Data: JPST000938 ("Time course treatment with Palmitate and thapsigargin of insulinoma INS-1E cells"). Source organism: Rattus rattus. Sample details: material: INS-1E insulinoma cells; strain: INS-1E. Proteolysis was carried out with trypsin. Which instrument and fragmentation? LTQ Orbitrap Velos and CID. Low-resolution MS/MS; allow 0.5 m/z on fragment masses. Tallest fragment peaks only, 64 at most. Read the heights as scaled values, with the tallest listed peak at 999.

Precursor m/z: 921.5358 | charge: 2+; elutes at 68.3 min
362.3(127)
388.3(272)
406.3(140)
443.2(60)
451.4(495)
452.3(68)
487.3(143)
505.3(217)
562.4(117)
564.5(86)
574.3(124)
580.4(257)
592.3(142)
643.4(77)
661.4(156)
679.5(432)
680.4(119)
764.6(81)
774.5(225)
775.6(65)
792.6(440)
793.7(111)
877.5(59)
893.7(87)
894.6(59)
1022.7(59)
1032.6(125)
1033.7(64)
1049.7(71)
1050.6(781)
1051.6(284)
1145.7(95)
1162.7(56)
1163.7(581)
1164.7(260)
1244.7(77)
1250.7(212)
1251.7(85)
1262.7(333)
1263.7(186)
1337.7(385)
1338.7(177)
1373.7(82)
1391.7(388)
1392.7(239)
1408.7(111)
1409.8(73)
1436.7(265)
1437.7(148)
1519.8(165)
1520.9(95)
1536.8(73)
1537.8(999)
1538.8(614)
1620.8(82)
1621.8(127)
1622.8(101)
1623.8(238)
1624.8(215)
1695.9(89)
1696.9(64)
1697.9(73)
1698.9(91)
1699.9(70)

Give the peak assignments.
451.4 = y1+ +K(itraq8), 580.4 = y2+ +E, 679.5 = y3+ +V, 792.6 = y4+ +I, 1050.6 = y6+ +EE, 1163.7 = y7+ +L, 1250.7 = y8+ +S, 1337.7 = y9+ +S, 1436.7 = y10+ +V, 406.3 = b1+ +(itraq8)-T, 505.3 = b2+ +V, 592.3 = b3+ +S, 1262.7 = b9+, 1391.7 = b10+ +E, 562.4 = y2-H2O+, 487.3 = b2-H2O+, 574.3 = b3-H2O+, 1244.7 = b9-H2O+, 1373.7 = b10-H2O+, 564.5 = a3+, 1022.7 = a7+, 661.4 = b4-H2O+ or y3-H2O+, 774.5 = b5-H2O+ or y4-H2O+, 1032.6 = y6-H2O+ or b7-H2O+, 1145.7 = y7-H2O+ or b8-H2O+, 452.3 = y1+ 13C, 680.4 = y3+ 13C, 793.7 = y4+ 13C, 1051.6 = y6+ 13C, 1164.7 = y7+ 13C, 1251.7 = y8+ 13C, 1263.7 = b9+ 13C, 1338.7 = y9+ 13C, 1392.7 = b10+ 13C, 1437.7 = y10+ 13C

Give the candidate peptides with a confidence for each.
(itraq8)-TVSSLEEIVEK(itraq8) [high, 99%]

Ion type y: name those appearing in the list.
y1, y2, y3, y4, y6, y7, y8, y9 and y10.

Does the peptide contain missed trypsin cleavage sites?
Zero.

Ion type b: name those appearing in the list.
b1, b2, b3, b9 and b10.

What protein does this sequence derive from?
Transmembrane protein 192 (Tmem192, Q5U1Y0, Rattus norvegicus), residues 227 to 237.